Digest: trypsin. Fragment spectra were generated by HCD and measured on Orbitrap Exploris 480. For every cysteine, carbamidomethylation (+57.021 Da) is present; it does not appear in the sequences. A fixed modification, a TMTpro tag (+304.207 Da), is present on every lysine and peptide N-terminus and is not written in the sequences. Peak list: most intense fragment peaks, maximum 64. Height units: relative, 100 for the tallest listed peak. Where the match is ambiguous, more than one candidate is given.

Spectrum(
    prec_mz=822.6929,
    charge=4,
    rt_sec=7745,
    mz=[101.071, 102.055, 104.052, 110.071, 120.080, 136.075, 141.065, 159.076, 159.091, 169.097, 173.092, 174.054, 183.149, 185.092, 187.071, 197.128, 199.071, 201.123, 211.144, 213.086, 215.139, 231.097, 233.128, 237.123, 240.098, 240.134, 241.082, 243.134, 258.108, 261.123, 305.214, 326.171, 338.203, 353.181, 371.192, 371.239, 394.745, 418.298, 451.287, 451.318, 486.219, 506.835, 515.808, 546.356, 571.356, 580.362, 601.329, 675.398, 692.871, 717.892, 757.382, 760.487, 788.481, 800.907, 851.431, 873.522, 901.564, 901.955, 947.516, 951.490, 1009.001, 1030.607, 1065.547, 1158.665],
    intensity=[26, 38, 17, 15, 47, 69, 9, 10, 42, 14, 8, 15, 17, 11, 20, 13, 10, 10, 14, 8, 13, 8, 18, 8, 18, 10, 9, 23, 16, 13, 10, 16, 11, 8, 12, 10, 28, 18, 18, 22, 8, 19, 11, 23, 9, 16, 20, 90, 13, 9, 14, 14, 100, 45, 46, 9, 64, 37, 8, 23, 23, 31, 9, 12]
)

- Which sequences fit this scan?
  IQEIIEQLDVTTSEY[+79.9663]EKEK
Confidence in the match: firm, 99%
Other candidates: none

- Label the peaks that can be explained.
  101.071 = immonium Q; 102.055 = immonium E; 136.075 = immonium Y; 201.123 = internal VT; 215.139 = internal EI-28; 240.098 = internal QE-18; 243.134 = internal EI; 258.108 = internal QE; 305.214 = tag ion; 353.181 = internal QEI-18; 371.192 = internal QEI; 418.298 = b1; 451.318 = y1; 486.219 = internal EQLD; 506.835 = y3^2; 546.356 = b2; 571.356 = y4^2; 580.362 = y2; 675.398 = b3; 692.871 = y5^2; 760.487 = a4; 788.481 = b4; 800.907 = y7^2; 851.431 = y8^2; 901.564 = b5; 901.955 = y9^2; 951.490 = y10^2; 1009.001 = y11^2; 1030.607 = b6; 1065.547 = y12^2; 1158.665 = b7

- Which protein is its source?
  60 kDa heat shock protein, mitochondrial (HSPD1, P10809), residues 371 to 389.

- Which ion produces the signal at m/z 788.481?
  The peak at m/z 788.481 is assigned to b4, which represents the first 4 residues (IQEI), charge 1+.